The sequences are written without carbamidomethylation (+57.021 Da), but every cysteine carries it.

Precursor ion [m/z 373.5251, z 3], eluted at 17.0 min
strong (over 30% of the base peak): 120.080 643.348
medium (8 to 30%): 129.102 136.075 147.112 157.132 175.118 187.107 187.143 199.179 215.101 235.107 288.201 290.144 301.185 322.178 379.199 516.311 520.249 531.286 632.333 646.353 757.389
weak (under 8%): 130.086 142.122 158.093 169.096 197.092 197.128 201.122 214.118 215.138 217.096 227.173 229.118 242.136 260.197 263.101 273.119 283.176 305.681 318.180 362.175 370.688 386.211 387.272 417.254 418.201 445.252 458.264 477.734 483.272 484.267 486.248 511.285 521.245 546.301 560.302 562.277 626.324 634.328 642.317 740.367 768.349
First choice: FDVNPENKR, 99%
Modified residues: none
Chemical formula: C48H75N15O16
Calculated mass: 1117.5516 Da
Organism: Caenorhabditis elegans
Measured neutral mass: 1117.553 Da
Order taken from the database: N7-K8
What each peak is:
F immonium 120.080
y1-NH3 158.093
y1 175.118
DV-CO internal 187.107
VN internal 214.118
DV internal 215.101
a2 235.107
b2 263.101
y5++ 322.178
b3 362.175
y6-NH3++ 370.688
y6++ 379.199
y3 417.254
y8-NH3++ 477.734
y8++ 486.248
y4 546.301
y5-NH3 626.324
y5 643.348
y6-NH3 740.367
y6 757.389

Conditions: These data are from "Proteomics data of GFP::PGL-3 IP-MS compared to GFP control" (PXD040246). Species: Caenorhabditis elegans. Conditions of this sample: material: embryos; treatment: heat stress (26 °C); extract: GFP-Trap immunoprecipitation. enzyme=trypsin. The measurements used Orbitrap Exploris 480 as the mass spectrometer and HCD for fragmentation.